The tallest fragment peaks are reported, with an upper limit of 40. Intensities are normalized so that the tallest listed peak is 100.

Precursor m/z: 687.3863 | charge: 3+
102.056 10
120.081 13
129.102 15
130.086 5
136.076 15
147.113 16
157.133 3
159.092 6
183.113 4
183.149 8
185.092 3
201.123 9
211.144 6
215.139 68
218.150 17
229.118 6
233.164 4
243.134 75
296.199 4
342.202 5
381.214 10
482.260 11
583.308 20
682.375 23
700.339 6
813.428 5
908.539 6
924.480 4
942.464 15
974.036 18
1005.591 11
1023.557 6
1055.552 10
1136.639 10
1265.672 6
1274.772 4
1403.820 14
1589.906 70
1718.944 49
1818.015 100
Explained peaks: imm E (102.06), y1-H2O (129.10), y1-NH3 (130.09), imm Y (136.08), y1 (147.11), imm W (159.09), int(LP-CO) (183.15), y2-NH3 (201.12), int(LP) (211.14), a2 (215.14), y2 (218.15), int(EV) (229.12), b2 (243.13), b3 (342.20), y3 (381.21), y4 (482.26), y5 (583.31), y6 (682.38), y8 (908.54), b7 (942.46), y16 2+ (974.04), y9 (1005.59), b8 (1055.55), y11 (1274.77), y12 (1403.82), y13 (1589.91), y14 (1718.94), y15 (1818.02)
Top hit: LEVEWERLPIIVTTYAK
Confidence: secure, 99%
Runners-up: none found
Formula: C97H154N22O27
Monoisotopic mass: 2059.1354 Da
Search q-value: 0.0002
Neutral mass: 2059.137 Da

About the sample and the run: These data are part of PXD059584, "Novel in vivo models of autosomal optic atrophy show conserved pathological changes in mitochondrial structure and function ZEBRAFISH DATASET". The sample derives from Danio rerio. Experimental condition: material: larval heads. Proteins were subjected to digestion with trypsin. For these measurements the instrument was Q Exactive. Fragment peaks have been charge-reduced to 1+ wherever their charge could be determined.